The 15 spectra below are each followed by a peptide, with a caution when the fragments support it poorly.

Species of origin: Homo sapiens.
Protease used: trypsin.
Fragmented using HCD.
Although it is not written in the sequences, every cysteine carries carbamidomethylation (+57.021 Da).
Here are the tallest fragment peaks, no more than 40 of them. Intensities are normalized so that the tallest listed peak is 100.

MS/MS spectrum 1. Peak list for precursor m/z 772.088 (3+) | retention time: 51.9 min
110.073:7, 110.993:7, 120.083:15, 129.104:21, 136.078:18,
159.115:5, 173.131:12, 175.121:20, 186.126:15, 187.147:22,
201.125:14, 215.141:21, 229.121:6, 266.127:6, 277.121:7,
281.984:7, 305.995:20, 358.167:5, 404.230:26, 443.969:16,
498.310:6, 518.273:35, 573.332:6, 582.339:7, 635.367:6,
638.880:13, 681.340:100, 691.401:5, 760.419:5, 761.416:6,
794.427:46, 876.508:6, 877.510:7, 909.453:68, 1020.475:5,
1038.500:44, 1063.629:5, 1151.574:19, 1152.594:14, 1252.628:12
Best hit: GKNVVHQLSVTLEDLYNGATR
Match probability: 90%
Mods: none | Theoretical neutral mass: 2313.2077 Da | Matched intensity: 80% | Order not fixed by the main ion series: G1-K2, N3-V5, Q7-L8, S9-V10, G18-T20
What each peak is: y6 = 681.34, y8 = 909.45, y7 = 794.43, y9 = 1038.50, y5 = 518.27, y4 = 404.23, int. TL-CO = 187.15, int. TL = 215.14, y1 = 175.12, y10 = 1151.57, Y immonium = 136.08, b2 = 186.13, int. LS = 201.13, b12++ = 638.88, int. LS-CO = 173.13, y11 = 1252.63, H immonium = 110.07, b11++ = 582.34, int. DL = 229.12, b11-H2O++ = 573.33, b8 = 876.51, b5 = 498.31, int. HQ = 266.13, b6 = 635.37, y9-H2O = 1020.48, int. LED = 358.17

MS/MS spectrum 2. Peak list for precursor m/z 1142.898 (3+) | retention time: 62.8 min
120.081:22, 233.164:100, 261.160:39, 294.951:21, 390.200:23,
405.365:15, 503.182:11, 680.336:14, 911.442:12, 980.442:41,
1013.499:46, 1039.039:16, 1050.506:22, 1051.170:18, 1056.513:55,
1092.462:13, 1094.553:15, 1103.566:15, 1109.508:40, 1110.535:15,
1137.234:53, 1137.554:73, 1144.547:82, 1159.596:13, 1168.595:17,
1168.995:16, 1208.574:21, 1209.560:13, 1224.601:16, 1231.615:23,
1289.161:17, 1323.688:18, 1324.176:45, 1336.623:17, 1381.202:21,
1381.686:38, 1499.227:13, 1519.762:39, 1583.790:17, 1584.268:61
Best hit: FIEFEDALEQEKKELQIQVEHYEFQTR
Match probability: 90%
Mods: none | Theoretical neutral mass: 3425.6780 Da | Matched intensity: 42% | Protein match: C-Jun-amino-terminal kinase-interacting protein 3 (MAPK8IP3, Q9UPT6) | Species: Homo sapiens | Order not fixed by the main ion series: F1-I2, F4-E5, A7-L8, E9-I17, H21-Y22, E23-R27
What each peak is: a2 = 233.16, p-NH3+++ = 1137.23, y7 = 980.44, y8 = 1109.51, b2 = 261.16, y19++ = 1231.62, b3 = 390.20, F immonium = 120.08, y9 = 1208.57, y22++ = 1381.20, y21++ = 1323.69, y10 = 1336.62, y25++ = 1583.79, y17-NH3++ = 1094.55, y5 = 680.34, b19++ = 1159.60, y8-NH3 = 1092.46

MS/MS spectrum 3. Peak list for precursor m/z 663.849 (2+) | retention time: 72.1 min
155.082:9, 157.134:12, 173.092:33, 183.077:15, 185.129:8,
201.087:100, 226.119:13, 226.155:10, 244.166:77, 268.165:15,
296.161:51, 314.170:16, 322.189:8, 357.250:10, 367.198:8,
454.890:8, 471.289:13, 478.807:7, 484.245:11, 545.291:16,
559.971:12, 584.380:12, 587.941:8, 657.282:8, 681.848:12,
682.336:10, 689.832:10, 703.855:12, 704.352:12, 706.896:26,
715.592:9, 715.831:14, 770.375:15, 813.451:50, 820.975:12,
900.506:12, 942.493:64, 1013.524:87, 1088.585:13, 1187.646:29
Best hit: EALAENN(deam)LNLPK
Match probability: 55%
Alternatives: EALAEN(deam)NLNLPK (prob. 40%)
Same sequence; the site is what is uncertain.
Protein match: Interleukin-6 (IL6, P05231) | Species: Homo sapiens
What each peak is for the leading candidate: b2 = 201.09, y9 = 1013.52, y2 = 244.17, y8 = 942.49, b3-H2O = 296.16, y7 = 813.45, a2 = 173.09, b3 = 314.17, b2-H2O = 183.08, y4 = 471.29, int. AL-CO = 157.13, y5 = 584.38, y3 = 357.25, y2-H2O = 226.16, b4-H2O = 367.20, int. AL = 185.13

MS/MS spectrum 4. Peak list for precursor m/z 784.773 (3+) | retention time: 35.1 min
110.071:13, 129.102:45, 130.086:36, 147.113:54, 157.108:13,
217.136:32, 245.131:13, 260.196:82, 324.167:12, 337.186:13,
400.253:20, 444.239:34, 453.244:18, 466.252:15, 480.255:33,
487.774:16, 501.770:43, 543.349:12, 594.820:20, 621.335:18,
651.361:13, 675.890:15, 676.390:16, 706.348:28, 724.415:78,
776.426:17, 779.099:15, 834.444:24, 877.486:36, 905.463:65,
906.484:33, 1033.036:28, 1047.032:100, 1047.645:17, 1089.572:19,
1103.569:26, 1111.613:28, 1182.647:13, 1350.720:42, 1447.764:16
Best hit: RPPEPEKAPPAAPTRPSALELK
Match probability: 90%
Mods: none | Theoretical neutral mass: 2351.2961 Da | Matched intensity: 47% | Protein match: Formin-like protein 1 (FMNL1, O95466) | Species: Homo sapiens | Order not fixed by the main ion series: R1-E4, P5-E6, P10-A12, P13-E20
What each peak is: y2 = 260.20, y14++ = 724.42, y1 = 147.11, y1-H2O = 129.10, b9++ = 501.77, y1-NH3 = 130.09, b8-H2O++ = 444.24, b4 = 480.26, b6 = 706.35, b7 = 834.44, b8++ = 453.24, b12++ = 621.34, y13++ M+1 = 676.39, p-NH3+++ = 779.10, y13++ = 675.89, int. APPA = 337.19

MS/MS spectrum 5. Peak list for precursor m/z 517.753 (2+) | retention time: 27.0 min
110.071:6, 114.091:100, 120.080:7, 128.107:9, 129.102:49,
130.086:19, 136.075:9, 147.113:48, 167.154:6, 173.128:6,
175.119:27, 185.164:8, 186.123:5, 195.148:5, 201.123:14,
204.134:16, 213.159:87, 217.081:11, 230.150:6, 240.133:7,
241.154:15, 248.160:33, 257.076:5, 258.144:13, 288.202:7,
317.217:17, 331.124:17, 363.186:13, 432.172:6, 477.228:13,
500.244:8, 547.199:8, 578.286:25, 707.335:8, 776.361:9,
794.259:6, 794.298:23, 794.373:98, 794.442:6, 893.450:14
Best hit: (ac)-VVSETNDTK
Match probability: 99%
Mods: acetylation on the N-terminus | Theoretical neutral mass: 1033.4928 Da | Matched intensity: 53% | Protein match: Keratin, type I cytoskeletal 18 (KRT18, P05783) | Species: Homo sapiens | Order not fixed by the main ion series: V1-V2, S3-T5
What each peak is: a1 = 114.09, a2 = 213.16, y1-H2O = 129.10, y1 = 147.11, y2 = 248.16, y1-NH3 = 130.09, int. TND = 331.12, b2 = 241.15, y3 = 363.19, y4 = 477.23, int. SE = 217.08, y2-H2O = 230.15, int. SETN = 432.17

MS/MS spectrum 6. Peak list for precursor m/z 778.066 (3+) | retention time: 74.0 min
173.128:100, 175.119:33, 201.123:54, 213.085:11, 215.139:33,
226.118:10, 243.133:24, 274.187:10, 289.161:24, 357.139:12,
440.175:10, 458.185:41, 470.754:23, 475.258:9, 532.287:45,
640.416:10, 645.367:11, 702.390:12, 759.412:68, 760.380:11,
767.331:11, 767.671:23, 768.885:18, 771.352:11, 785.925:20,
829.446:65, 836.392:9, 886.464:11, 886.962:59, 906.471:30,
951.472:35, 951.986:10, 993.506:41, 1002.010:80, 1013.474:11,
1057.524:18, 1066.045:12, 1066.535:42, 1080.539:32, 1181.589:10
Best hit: SLETEN(deam)SALQLQVTEREEVR
Match probability: 85%
Mods: deamidation on N6 | Theoretical neutral mass: 2331.1554 Da | Matched intensity: 56% | Protein match: Lamin-B1 (LMNB1, P20700) | Species: Homo sapiens | Order not fixed by the main ion series: S1-L2, A8-E18
What each peak is: a2 = 173.13, y17++ = 1002.01, y14++ = 829.45, y15++ = 886.96, b2 = 201.12, y18++ = 1066.54, y17-NH3++ = 993.51, y16++ = 951.47, y1 = 175.12, int. LE-CO = 215.14, int. LE = 243.13, y13++ = 785.93, y18-H2O++ = 1057.52, y2 = 274.19

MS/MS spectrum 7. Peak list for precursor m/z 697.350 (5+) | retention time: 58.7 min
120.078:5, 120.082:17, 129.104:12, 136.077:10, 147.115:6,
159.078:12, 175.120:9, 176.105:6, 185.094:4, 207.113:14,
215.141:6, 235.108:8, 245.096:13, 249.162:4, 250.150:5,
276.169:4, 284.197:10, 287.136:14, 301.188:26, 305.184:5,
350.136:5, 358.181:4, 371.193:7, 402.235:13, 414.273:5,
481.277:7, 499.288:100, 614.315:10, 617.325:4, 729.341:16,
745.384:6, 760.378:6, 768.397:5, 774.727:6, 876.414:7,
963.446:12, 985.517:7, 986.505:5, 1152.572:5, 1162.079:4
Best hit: TGQPM(ox)INLYTDRETGKLKGEATVSFDDPPSAK
Match probability: 90%
Mods: oxidation on M5 | Theoretical neutral mass: 3481.7035 Da | Matched intensity: 69% | Protein match: RNA-binding protein FUS (FUS, P35637) | Species: Homo sapiens | Order not fixed by the main ion series: T1-G2, P4-V23, S30-A31
What each peak is: y5 = 499.29, F immonium = 120.08, y7 = 729.34, int. SF-CO = 207.11, b3 = 287.14, int. PM(ox) = 245.10, y4 = 402.24, b2 = 159.08, y1-H2O = 129.10, y9 = 963.45, y6 = 614.32, Y immonium = 136.08, int. SF = 235.11, y5-H2O = 481.28, y8 = 876.41, y1 = 147.12, int. SFD = 350.14, y5++ = 250.15, y3 = 305.18, int. PM(ox)I = 358.18, int. PS = 185.09

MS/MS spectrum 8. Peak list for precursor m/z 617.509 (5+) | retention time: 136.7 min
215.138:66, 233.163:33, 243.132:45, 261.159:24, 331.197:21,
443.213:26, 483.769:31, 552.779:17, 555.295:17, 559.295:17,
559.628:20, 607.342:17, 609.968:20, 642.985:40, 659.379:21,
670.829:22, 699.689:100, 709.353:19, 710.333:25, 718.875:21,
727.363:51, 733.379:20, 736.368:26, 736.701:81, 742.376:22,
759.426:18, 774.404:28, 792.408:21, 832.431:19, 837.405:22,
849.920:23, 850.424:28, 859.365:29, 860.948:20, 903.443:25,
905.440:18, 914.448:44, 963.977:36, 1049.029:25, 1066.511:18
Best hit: LEAELGNMQGLVEDFKNKYEDEINKR isolated at M+1
Match probability: 90%
Mods: none | Theoretical neutral mass: 3081.5077 Da | Matched intensity: 61% | Protein match: Keratin, type II cytoskeletal 8 (KRT8, P05787) | Species: Homo sapiens | Order not fixed by the main ion series: L1-E2, A3-E4, L5-N7, G10-L11, K16-K18, E22-R26
What each peak is: y17+++ = 699.69, a2 = 215.14, b7 = 727.36, b2 = 243.13, y14++ = 914.45, y15+++ = 642.99, y15++ = 963.98, y13++ M+1 = 850.42, y6 = 774.40, b4 = 443.21, y17++ = 1049.03, y7 = 903.44, b7-NH3 = 710.33, y13++ = 849.92, y18+++ = 742.38, y5 = 659.38, y11++ = 718.88, y12++ = 792.41, y14+++ = 609.97, b7-H2O = 709.35, y8 = 1066.51, y14-H2O++ = 905.44

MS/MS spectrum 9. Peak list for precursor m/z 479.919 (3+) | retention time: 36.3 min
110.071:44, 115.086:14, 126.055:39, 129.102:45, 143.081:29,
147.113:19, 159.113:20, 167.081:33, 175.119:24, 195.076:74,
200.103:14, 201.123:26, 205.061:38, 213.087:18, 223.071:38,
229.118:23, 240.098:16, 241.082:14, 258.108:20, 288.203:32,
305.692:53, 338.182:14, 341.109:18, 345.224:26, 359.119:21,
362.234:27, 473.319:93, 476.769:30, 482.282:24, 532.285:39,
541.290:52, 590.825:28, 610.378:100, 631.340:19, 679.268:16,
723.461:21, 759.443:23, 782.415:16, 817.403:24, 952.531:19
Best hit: (ac)-QSVENDIHGLRK
Match probability: 99%
Mods: acetylation on the N-terminus | Theoretical neutral mass: 1436.7372 Da | Matched intensity: 59% | Protein match: Keratin, type I cytoskeletal 18 (KRT18, P05783) | Species: Homo sapiens | Order not fixed by the main ion series: Q1-S2, N5-D6, G9-R11
What each peak is: y5 = 610.38, y4 = 473.32, y5++ = 305.69, y9++ = 541.29, y1-H2O = 129.10, H immonium = 110.07, y9-H2O++ = 532.29, y8++ = 476.77, a1 = 143.08, y10++ = 590.83, y6++ = 362.23, int. VE-CO = 201.12, int. VE = 229.12, int. END = 359.12, y6 = 723.46, b2 = 258.11, y1 = 147.11, y8 = 952.53, int. END-H2O = 341.11, b2-H2O = 240.10, b2-NH3 = 241.08

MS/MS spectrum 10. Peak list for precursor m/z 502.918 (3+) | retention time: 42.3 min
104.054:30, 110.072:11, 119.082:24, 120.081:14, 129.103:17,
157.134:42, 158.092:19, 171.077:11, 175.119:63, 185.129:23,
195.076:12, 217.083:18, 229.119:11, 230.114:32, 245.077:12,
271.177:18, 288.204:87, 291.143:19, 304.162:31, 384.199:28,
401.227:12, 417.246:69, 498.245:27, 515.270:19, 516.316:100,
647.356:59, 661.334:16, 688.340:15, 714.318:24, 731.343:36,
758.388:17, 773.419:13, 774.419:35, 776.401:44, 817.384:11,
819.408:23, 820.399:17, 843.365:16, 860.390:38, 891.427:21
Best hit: RSR(cit)NTDEMVELR
Match probability: 75%
Alternatives: RSRN(deam)TDEMVELR (prob. 15%); R(cit)SRNTDEMVELR (prob. 5%)
Same sequence; the site is what is uncertain.
Protein match: Heterogeneous nuclear ribonucleoprotein K (HNRNPK, P61978) | Species: Homo sapiens
What each peak is for the leading candidate: y4 = 516.32, y2 = 288.20, y3 = 417.25, y1 = 175.12, y5 = 647.36, y6 = 776.40, b7 = 860.39, b6 = 731.34, M immonium = 104.05, b3-NH3 = 384.20, b4-NH3 = 498.25, b6-NH3 = 714.32, y7 = 891.43, b4 = 515.27, y1-NH3 = 158.09, int. TD = 217.08, y2-NH3 = 271.18, y6-H2O = 758.39, b7-NH3 = 843.37, b3 = 401.23, int. DE = 245.08, int. VE = 229.12

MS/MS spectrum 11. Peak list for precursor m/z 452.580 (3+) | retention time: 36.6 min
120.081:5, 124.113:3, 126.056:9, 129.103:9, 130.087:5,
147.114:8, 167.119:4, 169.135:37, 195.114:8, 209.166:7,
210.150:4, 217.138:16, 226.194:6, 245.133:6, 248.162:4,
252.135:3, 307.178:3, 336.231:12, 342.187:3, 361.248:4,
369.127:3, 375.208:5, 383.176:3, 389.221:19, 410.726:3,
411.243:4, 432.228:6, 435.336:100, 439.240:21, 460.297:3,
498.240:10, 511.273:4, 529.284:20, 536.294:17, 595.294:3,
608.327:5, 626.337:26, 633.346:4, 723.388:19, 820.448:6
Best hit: LMPPPPPPPGPMK
Match probability: 99%
Mods: none | Theoretical neutral mass: 1354.7141 Da | Matched intensity: 47% | Order not fixed by the main ion series: L1-M2, P11-M12
What each peak is: y6 = 626.34, b4 = 439.24, y5 = 529.28, int. PPPP = 389.22, y7 = 723.39, b5 = 536.29, a2 = 217.14, y1-H2O = 129.10, y1 = 147.11, b2 = 245.13, y8 = 820.45, y4 = 432.23, y1-NH3 = 130.09, y3 = 375.21, a4 = 411.24, b6 = 633.35, b3 = 342.19, int. PPG = 252.14, y8++ = 410.73, int. PGPM = 383.18

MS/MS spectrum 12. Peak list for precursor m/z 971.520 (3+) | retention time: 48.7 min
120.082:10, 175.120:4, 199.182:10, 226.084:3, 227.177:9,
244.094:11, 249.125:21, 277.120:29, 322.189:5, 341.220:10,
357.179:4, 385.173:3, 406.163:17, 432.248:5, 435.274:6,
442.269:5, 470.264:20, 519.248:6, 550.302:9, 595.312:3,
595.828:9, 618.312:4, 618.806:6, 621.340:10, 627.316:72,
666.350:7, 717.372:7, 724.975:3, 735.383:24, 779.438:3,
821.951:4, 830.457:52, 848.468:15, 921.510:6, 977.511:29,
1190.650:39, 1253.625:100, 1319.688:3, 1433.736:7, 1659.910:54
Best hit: (ac)-DAGTITGLNVLRIINEPTAAAIAYGLDK
Match probability: 90%
Mods: acetylation on the N-terminus | Theoretical neutral mass: 2911.5655 Da | Matched intensity: 36% | Protein match: Heat shock-related 70 kDa protein 2 (HSPA2, P54652) | Species: Homo sapiens | Order not fixed by the main ion series: D1-R12, P17-A19, G25-K28
What each peak is: y16 = 1659.91, y16++ = 830.46, y12 = 1190.65, int. IINE = 470.26, int. IIN = 341.22, y12++ = 595.83, y14++ = 717.37, y14 = 1433.74, y6 = 666.35, y9 = 921.51, y4 = 432.25, y16-NH3++ = 821.95, int. INE = 357.18, y5 = 595.31, y13 = 1319.69, y7 = 779.44

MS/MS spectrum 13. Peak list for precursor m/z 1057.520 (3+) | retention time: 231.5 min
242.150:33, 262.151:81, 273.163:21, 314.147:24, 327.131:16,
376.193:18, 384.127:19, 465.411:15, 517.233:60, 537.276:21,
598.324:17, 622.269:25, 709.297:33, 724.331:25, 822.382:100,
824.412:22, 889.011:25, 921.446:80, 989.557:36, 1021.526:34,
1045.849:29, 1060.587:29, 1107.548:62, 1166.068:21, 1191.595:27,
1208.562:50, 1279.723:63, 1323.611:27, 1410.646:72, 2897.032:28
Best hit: QLYEEEIRELQSQISDTSVVLSMDNSR isolated at M+1
Match probability: 85%
Mods: none | Theoretical neutral mass: 3168.5245 Da | Matched intensity: 55% | Protein match: Keratin, type II cytoskeletal 8 (KRT8, P05787) | Species: Homo sapiens | Order not fixed by the main ion series: Q1-L2, Y3-I14, D16-T17, S18-V19, M23-D24, S26-R27
What each peak is: y7 = 822.38, y2 = 262.15, y8 = 921.45, y13 = 1410.65, y10 = 1107.55, b4-NH3 = 517.23, b2 = 242.15, y6 = 709.30, y12 = 1323.61, y5 = 622.27, b20-NH3++ = 1166.07, y3 = 376.19

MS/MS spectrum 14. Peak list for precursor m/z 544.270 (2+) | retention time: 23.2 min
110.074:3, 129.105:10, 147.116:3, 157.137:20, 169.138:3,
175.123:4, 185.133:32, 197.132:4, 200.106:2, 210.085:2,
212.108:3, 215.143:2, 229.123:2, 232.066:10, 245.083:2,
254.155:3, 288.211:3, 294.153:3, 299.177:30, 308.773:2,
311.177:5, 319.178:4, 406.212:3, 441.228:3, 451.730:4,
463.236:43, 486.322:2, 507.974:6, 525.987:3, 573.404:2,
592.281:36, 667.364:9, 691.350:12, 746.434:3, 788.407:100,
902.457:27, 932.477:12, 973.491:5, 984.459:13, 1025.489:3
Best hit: IAN(deam)PVEGSSGR
Match probability: 65%
Alternatives: IANPVEGSSGR isolated at M+1 (prob. 25%)
Deamidation and a 13C precursor both add about 1 Da.
Protein match: Poly(rC)-binding protein 1 (PCBP1, Q15365) | Species: Homo sapiens
What each peak is for the leading candidate: y7 = 691.35, y3 = 319.18, y4 = 406.21

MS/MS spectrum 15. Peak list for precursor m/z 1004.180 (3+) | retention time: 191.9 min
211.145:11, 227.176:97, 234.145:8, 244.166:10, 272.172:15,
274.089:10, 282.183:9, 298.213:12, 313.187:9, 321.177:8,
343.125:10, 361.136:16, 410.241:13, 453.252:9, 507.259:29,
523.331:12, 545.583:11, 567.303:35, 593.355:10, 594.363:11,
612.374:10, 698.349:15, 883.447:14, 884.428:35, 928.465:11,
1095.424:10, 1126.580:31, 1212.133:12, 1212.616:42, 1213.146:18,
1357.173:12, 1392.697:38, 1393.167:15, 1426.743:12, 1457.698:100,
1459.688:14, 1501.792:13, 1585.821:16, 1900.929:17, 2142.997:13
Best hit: LLASSDPLAQIAEDKPYAELWMGTHPR isolated at M+1
Match probability: 55%
Alternatives: LLASSDPLAQ(deam)IAEDKPYAELWMGTHPR (prob. 35%)
Deamidation and a 13C precursor both add about 1 Da.
Protein match: Mannose-6-phosphate isomerase (MPI, P34949) | Species: Homo sapiens
What each peak is for the leading candidate: y12 = 1457.70, b2 = 227.18, y7 = 884.43, y5 = 567.30, y16 = 1900.93, y13 = 1585.82, int. ASSD = 361.14, y6 = 698.35, y2 = 272.17, int. PLAQ = 410.24, y21++ = 1212.13, b3 = 298.21, int. PLAQI = 523.33, int. PLAQIA = 594.36, y25+++ = 928.47, int. PL = 211.15, int. LAQ = 313.19, int. PLA = 282.18